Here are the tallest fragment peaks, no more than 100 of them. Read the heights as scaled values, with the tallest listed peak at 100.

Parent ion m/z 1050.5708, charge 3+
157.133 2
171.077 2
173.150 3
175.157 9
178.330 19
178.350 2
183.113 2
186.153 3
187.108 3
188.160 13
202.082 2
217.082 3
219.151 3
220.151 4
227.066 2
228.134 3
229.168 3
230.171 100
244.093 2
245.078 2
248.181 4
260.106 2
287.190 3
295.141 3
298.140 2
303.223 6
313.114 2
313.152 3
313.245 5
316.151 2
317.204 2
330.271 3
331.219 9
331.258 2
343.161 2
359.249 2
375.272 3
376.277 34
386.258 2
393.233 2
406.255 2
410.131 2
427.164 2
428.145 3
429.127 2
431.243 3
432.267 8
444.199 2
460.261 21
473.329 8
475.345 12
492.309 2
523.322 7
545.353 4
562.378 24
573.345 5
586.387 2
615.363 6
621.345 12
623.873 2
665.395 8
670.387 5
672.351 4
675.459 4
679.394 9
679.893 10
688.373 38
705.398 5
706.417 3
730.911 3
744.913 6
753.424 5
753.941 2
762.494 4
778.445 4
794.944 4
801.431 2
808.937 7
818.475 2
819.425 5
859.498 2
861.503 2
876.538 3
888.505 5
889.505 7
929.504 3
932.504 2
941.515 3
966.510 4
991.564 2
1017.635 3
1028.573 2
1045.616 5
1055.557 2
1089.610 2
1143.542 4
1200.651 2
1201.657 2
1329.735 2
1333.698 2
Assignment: [+229.1629]-TEIDK[+229.1629]PSQMQVTDVQDNSISVK[+229.1629]
Probability: 0.99
Modifications: a TMT 6/10/11-plex tag on the N-terminus, a TMT 6/10/11-plex tag on K5 and a TMT 6/10/11-plex tag on K22; Elemental formula: C126[13C]12H232N31[15N]3O46S; Calculated monoisotopic mass: 3148.6894 Da; Error: +0.4 ppm; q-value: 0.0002
Assignments: 230.171 [cleaved tag] | 295.141 [PSQ-H2O internal] | 298.140 [VTD-H2O internal] | 303.223 [a1] | 313.152 [PSQ internal] | 316.151 [VTD internal] | 331.219 [b1] | 343.161 [DVQ internal] | 359.249 [y1-NH3] | 376.277 [y1] | 432.267 [a2] | 460.261 [b2] | 475.345 [y2] | 523.322 [b5++] | 545.353 [a3] | 562.378 [y3] | 573.345 [b3] | 615.363 [b7++] | 670.387 [b8-H2O++] | 675.459 [y4] | 679.394 [b8++] | 679.893 [b8++ isotope] | 688.373 [b4] | 744.913 [b9++] | 762.494 [y5] | 808.937 [b10++] | 876.538 [y6] | 966.510 [b13++] | 991.564 [y7] | 1201.657 [y9-NH3]

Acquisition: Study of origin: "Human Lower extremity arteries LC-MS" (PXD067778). Sampled organism(s): Homo sapiens. Recorded for this sample: material: lower extremity artery. Protease used: trypsin. These are HCD spectra acquired on TripleTOF 5600.